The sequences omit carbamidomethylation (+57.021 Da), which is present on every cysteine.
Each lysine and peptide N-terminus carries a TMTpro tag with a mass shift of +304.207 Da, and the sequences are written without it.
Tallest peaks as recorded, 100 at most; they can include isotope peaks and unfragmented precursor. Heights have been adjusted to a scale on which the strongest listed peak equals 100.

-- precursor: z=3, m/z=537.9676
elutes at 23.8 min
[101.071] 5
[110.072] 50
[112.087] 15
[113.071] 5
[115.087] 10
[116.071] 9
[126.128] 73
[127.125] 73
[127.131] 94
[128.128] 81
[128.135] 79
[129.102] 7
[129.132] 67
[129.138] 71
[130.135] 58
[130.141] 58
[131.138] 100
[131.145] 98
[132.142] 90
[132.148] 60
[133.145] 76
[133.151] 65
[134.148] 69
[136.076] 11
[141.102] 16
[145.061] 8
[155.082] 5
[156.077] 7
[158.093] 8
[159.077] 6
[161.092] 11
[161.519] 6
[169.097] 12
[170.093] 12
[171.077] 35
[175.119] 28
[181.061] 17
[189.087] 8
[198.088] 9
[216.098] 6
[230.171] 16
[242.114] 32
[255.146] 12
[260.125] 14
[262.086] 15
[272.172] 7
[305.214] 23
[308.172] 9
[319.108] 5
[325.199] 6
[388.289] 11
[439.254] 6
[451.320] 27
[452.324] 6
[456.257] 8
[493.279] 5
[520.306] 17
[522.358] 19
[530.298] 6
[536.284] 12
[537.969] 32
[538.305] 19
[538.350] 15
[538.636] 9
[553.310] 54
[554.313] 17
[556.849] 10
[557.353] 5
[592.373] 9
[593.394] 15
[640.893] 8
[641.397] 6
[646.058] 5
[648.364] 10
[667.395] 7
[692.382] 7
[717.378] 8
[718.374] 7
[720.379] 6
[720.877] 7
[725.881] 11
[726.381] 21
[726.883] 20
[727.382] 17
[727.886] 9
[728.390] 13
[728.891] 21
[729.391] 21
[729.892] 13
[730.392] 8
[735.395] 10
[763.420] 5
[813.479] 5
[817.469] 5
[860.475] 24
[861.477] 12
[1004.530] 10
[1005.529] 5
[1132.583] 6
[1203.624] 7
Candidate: SAGAGSPARPPSPR
Chance of being right: 99%
Next best: none close
Cleavages seen: 7 of 13
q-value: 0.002
From protein: U7 snRNA-associated Sm-like protein LSm11 (LSM11, P83369)
Protein's organism: Homo sapiens
Observed mass: 1610.881 Da
Order not fixed by the main ion series: S1-G3, A4-G5, P7-R9, P11-S12
Fragment annotation:
131.138 tag reporter
131.145 tag reporter
127.131 tag reporter
132.142 tag reporter
128.128 tag reporter
128.135 tag reporter
133.145 tag reporter
127.125 tag reporter
126.128 tag reporter
129.138 tag reporter
134.148 tag reporter
129.132 tag reporter
133.151 tag reporter
132.148 tag reporter
130.135 tag reporter
130.141 tag reporter
553.310 y5
242.114 GSP internal
537.969 p^3
175.119 y1
860.475 y8-17
305.214 tag ion
538.305 p^3 13C
520.306 b3
554.313 y5 13C
112.087 Imm-R-17
536.284 y5-17
861.477 y8-17 13C
255.146 y2-17
1004.530 y10-17
735.395 b6
648.364 b5
198.088 AGS-18 internal
538.636 p^3 13C2
158.093 y1-17
456.257 y4
272.172 y2
692.382 y6-17
1203.624 y13-17
216.098 AGS internal
530.298 b9^2
1132.583 y12-17
325.199 PAR internal
439.254 y8^2
763.420 y7-17
1005.529 y10-17 13C

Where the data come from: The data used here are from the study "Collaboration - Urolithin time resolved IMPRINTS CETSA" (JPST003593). Sample from Homo sapiens. The sample: strain: HEK293; material: cells; fraction: 8. The proteins had been digested by trypsin. The spectra come from Q Exactive, and fragmentation was by HCD.